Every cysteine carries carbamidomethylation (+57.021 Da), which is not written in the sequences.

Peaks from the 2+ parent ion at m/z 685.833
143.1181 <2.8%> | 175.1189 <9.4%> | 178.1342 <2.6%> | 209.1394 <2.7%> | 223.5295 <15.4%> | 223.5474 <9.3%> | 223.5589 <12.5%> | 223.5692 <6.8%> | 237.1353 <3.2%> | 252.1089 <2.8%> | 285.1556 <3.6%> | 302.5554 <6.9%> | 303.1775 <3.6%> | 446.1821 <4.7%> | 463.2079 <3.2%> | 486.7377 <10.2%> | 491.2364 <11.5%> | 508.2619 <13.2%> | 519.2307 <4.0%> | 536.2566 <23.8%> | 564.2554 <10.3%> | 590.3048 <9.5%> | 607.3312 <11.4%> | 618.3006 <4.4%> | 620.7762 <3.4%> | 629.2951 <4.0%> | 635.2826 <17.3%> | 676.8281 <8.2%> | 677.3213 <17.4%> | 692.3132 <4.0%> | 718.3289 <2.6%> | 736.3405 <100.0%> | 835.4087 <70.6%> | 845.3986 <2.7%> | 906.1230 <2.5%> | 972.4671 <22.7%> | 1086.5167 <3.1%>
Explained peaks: {"y1 +R": 175.12, "y3 +GA": 303.18, "y4 +C": 463.21, "y5 +T": 564.26, "y7 +TA": 736.34, "y8 +V": 835.41, "y9 +H": 972.47, "y9++": 486.74, "y10 +N": 1086.52, "y12++ +GN": 629.30, "b3 +LGN": 285.16, "b5 +NH": 536.26, "y4-NH3": 446.18, "y7-H2O": 718.33, "y12-NH3++": 620.78, "b5-NH3": 519.23, "b6-NH3": 618.30, "a2": 143.12, "a5": 508.26, "parent-H2O++": 676.83, "parent-NH3++": 677.32, "internal-HV-CO": 209.14, "internal-HV": 237.14, "internal-NH": 252.11}
Putative IDs:
* LGNNHVTATCGAR (prob. 99%)
Modified residues: only the fixed ones
Formula: C54H91N21O19S
Calculated mass: 1369.6521 Da
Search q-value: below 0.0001
Protein match: Enoyl reductase (ER) domain-containing protein (KK1_022433, A0A151TP14)
Location: 179-191

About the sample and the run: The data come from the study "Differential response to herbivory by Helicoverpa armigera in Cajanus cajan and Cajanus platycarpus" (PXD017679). The sample originates from Cajanus cajan. Sample conditions: material: leaf. Protein cleavage by trypsin. Mass spectrometer: Q Exactive HF.